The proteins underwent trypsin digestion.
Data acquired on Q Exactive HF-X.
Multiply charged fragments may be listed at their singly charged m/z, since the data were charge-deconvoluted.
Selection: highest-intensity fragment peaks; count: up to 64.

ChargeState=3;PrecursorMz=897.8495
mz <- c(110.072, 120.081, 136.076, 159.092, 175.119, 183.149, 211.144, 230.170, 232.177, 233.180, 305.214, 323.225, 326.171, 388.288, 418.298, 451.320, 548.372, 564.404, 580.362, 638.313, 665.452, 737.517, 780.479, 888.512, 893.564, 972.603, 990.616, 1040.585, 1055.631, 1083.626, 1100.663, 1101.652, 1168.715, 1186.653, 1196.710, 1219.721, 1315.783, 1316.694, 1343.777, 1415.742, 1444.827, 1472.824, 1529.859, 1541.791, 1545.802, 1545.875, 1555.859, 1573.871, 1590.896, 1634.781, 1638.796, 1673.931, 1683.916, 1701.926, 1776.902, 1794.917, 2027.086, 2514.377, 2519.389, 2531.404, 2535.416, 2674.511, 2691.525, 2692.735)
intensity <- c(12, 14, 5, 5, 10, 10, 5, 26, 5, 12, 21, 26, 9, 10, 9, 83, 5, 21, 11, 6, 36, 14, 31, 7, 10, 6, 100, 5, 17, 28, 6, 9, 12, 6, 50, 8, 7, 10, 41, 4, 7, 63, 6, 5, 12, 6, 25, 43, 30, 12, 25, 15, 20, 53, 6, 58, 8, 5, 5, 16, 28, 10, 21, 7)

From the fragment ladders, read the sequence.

Precursor record: m/z 897.8495 | charge 3+ | neutral mass 2690.527 Da.

y ions in order from the C-terminus, measured from water plus a proton (19.018):
y1 451.320: +432.302 = K(+304.21)
y2 564.404: +113.084 = L/I
y3 665.452: +101.048 = T
y4 780.479: +115.027 = D
y5 893.564: +113.085 = L/I
y6 990.616: +97.052 = P
y8 1219.721: +229.105 = a gap consistent with Q + T
Delta mass, final y ion to intact peptide (MH+): 1471.81 = a gap that this step does not resolve

b series read N-terminus first; origin at a proton (1.007):
b1 737.517: +736.510 = K(+304.21) with the terminal +304.21
b3 1083.626: +346.109 = a gap consistent with C(+57.02) + W
b4 1196.710: +113.084 = L/I
b5 1343.777: +147.067 = F
b6 1472.824: +129.047 = E
b7 1573.871: +101.047 = T
b8 1701.926: +128.055 = Q
b(n) 2027.086: +325.160 = a gap that this step does not resolve
Remaining mass between the last b ion and MH+ - H2O: 646.44 = a gap that this step does not resolve

What the steps support is [TMTpro]-K[TMTpro]<346.109>LFETQPLDTLK[TMTpro]; they leave the rest open. Each L may be isoleucine.

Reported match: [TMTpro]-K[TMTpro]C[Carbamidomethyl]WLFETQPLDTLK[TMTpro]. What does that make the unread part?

The gap of 346.109 is C[Carbamidomethyl]W, calculated 346.110.
Total: 2690.529 Da calculated, 2690.527 Da from the precursor.

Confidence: almost certain, 99%
Ions assigned: y1 451.320; y2 564.404; y3 665.452; y4 780.479; y5 893.564; y6 990.616; y8 1219.721; b1 737.517; b3 1083.626; b4 1196.710; b5 1343.777; b6 1472.824; b7 1573.871; b8 1701.926; b11 2027.086; y6-H2O 972.603; y7-H2O 1100.663; y7-NH3 1101.652; y11-H2O 1590.896; b7-H2O 1555.859; b8-H2O 1683.916; a3 1055.631; a4 1168.715; a5 1315.783; a6 1444.827; a7 1545.875; a8 1673.931; parent 2691.525; int. PL-CO 183.149; int. PL 211.144; int. PLD 326.171; immonium F 120.081; immonium W 159.092; intact tag 305.214